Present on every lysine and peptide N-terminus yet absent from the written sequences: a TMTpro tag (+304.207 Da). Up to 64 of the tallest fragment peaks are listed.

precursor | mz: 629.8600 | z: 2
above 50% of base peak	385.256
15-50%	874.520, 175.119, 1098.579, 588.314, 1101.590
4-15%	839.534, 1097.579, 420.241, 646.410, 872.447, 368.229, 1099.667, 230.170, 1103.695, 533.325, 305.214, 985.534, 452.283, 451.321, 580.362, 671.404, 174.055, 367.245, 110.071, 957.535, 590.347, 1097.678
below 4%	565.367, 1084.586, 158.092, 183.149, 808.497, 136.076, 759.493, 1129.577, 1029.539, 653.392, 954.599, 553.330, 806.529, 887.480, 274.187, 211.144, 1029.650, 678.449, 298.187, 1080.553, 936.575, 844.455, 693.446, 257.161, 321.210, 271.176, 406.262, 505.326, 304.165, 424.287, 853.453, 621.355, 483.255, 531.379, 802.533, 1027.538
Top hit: TFTW[Dioxidation]LVR, probability 90%
Formula: C53[13C]7H92N12[15N]2O15; Calculated monoisotopic mass: 1257.7042 Da; Mass error: +1.0 ppm; Explained intensity: 21%; Cleavages seen: 5 of 6; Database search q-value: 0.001; Taxon: Mus musculus; Precursor neutral mass: 1257.705 Da; Order not shown by the fragments: T3-W4
Fragment ions: 175.119 -> y1 | 274.187 -> y2 | 853.453 -> y6 | 406.262 -> b1 | 553.330 -> b2 | 872.447 -> b4 | 985.534 -> b5 | 158.092 -> y1-NH3 | 257.161 -> y2-NH3 | 588.314 -> y4-NH3 | 844.455 -> a4 | 957.535 -> a5 | 305.214 -> tag ion

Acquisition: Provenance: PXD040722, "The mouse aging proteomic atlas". Sampled organism(s): Mus musculus. The sample: strain: C57BL/6J; genotype: wild type; mixed in run: ages 6, 15, 24 and 30 months. The proteins were cleaved with trypsin. Instrument = Orbitrap Fusion Lumos.